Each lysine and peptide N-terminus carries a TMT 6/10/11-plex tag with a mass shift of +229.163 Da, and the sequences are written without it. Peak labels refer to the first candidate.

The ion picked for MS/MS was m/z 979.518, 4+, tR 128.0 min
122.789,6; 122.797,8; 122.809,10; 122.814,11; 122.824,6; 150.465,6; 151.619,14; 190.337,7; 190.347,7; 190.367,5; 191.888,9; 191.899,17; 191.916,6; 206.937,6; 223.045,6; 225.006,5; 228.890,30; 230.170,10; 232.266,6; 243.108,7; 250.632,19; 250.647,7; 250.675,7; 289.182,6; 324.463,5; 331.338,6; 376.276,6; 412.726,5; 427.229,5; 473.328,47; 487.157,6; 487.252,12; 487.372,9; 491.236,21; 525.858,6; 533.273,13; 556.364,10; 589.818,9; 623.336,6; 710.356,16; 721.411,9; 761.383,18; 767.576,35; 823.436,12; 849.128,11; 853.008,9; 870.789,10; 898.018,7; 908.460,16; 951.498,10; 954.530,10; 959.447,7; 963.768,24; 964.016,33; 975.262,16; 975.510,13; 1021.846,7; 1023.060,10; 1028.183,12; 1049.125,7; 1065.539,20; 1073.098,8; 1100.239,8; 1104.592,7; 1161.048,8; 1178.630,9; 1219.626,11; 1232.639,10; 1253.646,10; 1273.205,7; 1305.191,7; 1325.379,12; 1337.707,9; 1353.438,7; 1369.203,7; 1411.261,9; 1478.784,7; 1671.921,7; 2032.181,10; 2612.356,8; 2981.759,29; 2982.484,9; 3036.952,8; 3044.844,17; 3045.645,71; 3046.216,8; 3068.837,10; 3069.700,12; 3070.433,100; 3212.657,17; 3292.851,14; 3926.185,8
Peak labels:
y1 376.28
y2 473.33
y4 721.41
y14^2+ 954.53
y15^2+ 1023.06
y16^2+ 1104.59
y18^2+ 1219.63
y21^2+ 1369.20
b4 710.36
b5 823.44
b6 951.50
b7 1065.54
b8 1178.63
b20^3+ 908.46
y3-CH4SO 556.36
precursor-NH3^4+ 975.26
whole tag 230.17
precursor-NH3^4+ iso1 975.51
Best match: YTESLQNIEGLTEYHDGKADTISGLTM[Oxidation]PK
Conf.: 0.99
Elemental formula: C163[13C]12H279N38[15N]3O57S
Monoisotopic mass: 3914.0228 Da
Residues whose order the peaks leave open: Y1-S4, E9-L11, T12-E13, D16-D20, T21-L25, T26-M27

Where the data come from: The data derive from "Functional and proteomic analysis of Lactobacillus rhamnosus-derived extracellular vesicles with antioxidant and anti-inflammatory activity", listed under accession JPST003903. The analysed material came from Lacticaseibacillus rhamnosus. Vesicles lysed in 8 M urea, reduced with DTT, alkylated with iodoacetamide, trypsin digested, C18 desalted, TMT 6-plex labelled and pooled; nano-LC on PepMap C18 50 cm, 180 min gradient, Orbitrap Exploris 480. Recorded for this sample: strain: BS-Pro-8 (KCTC 15876BP); material: bacterial vesicles (extracellular vesicles and cell-derived vesicles, pooled); method: TMT 6-plex, nano-LC C18, Orbitrap Exploris 480; tmt channels: extracellular vesicles and cell-derived vesicles. Cleavage enzyme: trypsin. These are HCD spectra.